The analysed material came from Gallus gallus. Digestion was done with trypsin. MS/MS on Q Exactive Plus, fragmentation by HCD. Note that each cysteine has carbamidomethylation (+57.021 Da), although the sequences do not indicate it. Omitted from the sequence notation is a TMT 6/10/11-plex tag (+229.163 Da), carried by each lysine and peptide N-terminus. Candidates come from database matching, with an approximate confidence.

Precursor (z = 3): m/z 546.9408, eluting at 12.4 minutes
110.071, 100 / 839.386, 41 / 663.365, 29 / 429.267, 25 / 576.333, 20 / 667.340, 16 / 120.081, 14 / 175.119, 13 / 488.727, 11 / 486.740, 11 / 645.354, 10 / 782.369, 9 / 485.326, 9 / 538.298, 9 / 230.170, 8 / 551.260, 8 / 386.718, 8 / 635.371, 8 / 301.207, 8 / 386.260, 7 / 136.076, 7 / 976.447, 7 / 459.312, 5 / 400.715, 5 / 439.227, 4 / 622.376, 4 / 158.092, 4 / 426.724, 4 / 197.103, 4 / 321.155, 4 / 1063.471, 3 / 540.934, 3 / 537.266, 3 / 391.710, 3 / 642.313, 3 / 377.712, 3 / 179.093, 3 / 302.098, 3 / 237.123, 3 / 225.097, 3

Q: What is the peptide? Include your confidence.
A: AQFSHGDEVTYR
Confidence: 99%

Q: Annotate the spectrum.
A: immonium H 110.07, immonium F 120.08, immonium Y 136.08, y1-NH3 158.09, y1 175.12, int. SH-CO 197.10, int. SH 225.10, intact tag 230.17, b1 301.21, int. GDE 302.10, y2-NH3 321.16, b5-H2O^2 391.71, b5^2 400.72, b2 429.27, y3 439.23, b7^2 486.74, y8^2 488.73, y4 538.30, parent-H2O^3 540.93, b8^2 551.26, b3 576.33, a4 635.37, b10-H2O^2 642.31, b4-H2O 645.35, b4 663.37, y5 667.34, y6 782.37, y7 839.39, y8 976.45, y9 1063.47

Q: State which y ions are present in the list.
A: y1, y3, y4, y5, y6, y7, y8 and y9.

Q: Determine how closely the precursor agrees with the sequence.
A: Error +0.3 ppm vs. calculated m/z 546.9406.

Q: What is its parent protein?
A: Complement factor H (CFH, A0A8V0YEL1), residues 710 to 721.

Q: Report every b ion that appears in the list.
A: b1, b2, b3, b4, b5, b7 and b8.